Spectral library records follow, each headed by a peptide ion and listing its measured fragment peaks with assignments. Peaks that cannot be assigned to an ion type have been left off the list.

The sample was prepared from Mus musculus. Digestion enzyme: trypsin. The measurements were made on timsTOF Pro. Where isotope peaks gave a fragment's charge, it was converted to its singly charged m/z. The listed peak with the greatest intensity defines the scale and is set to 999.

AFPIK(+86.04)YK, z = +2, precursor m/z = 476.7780
191.120 [18] a2
211.144 [17] int(PI)
310.176 [17] y2
524.308 [60] y3
588.341 [18] int(PIK(+86.04)Y)
637.393 [49] y4
734.444 [999] y5
Estimated probability: 0.90

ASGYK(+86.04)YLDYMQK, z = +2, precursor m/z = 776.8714
351.165 [23] a4
379.161 [18] b4
406.208 [29] y3
435.222 [27] b7^2
522.255 [18] int(SGYK(+86.04))
565.300 [41] a5
569.276 [59] y4
575.286 [23] b5-18
593.291 [114] b5
667.271 [15] y5-17
684.299 [162] y5
728.364 [16] a6
738.345 [19] b6-18
756.357 [54] b6
779.365 [14] y6-18
797.385 [188] y6
869.441 [45] b7
960.448 [296] y7
1147.527 [34] b9
1174.579 [137] y8
1337.638 [83] y9
1394.671 [94] y10
1481.699 [75] y11
1552.737 [999] parent
Estimated probability: 0.90

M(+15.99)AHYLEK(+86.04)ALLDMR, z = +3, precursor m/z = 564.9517
306.160 [86] y2
381.174 [43] b6^2
421.187 [322] y3
514.744 [62] b8-18^2
519.201 [65] b4
534.269 [814] y4
559.285 [81] parent-17^3
571.787 [79] b9-17^2
647.351 [659] y5
718.392 [481] y6
761.332 [423] b6
957.448 [126] b7-18
975.464 [539] b7
1046.490 [999] b8
1159.578 [390] b9
Estimated probability: 0.90